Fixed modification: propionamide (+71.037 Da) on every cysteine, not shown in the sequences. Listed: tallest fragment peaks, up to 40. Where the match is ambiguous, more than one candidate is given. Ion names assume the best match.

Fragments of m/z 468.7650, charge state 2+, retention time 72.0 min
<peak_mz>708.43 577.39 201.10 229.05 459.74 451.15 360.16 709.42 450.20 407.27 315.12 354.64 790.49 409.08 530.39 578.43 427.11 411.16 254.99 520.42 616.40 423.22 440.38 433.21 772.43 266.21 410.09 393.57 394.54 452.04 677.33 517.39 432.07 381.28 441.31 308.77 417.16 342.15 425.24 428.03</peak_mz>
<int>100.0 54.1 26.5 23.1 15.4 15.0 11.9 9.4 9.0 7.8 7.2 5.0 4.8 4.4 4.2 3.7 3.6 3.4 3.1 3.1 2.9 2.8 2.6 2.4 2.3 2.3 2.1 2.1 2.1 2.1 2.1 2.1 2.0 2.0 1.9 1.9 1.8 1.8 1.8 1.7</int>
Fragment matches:
- 407.27: y3 +FIK
- 520.42: y4 +L
- 577.39: y5 +G
- 708.43: y6 +M
- 229.05: b2 +DL
- 360.16: b3 +M
- 417.16: b4 +G
- 530.39: b5 +L
- 677.33: b6 +F
- 790.49: b7 +I
- 342.15: b3-18
- 772.43: b7-18
- 201.10: a2
- 459.74: parent-18(2+)
- 578.43: y5+i
- 709.42: y6+i
Plausible peptides:
  DLMGLFIK, probability 99%
Chemical formula: C44H73N9O11S
Theoretical neutral mass: 935.5150 Da
Share of listed intensity explained: 76%
Cleavages seen: 6 of 7
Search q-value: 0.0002
Neutral mass: 935.515 Da
Order not fixed by the main ion series: D1-L2

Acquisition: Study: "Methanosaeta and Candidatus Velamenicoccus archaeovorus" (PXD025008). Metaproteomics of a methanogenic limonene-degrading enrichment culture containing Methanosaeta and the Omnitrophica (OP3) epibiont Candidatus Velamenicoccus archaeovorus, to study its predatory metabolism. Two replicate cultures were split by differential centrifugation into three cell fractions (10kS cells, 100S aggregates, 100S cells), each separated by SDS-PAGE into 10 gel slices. Conditions of this sample: run type: fraction series; organism: Methanosaeta and Candidatus Velamenicoccus archaeovorus (enrichment culture); material: cells; medium: methanogenic medium with limonene as carbon source; extract: 10 000 S pellet (10kS cells); fraction: gel slice 02. The sample was digested using trypsin. Spectra were acquired by CID fragmentation; the instrument was LTQ Orbitrap Velos. Expect fragment mass errors of up to 0.5 m/z.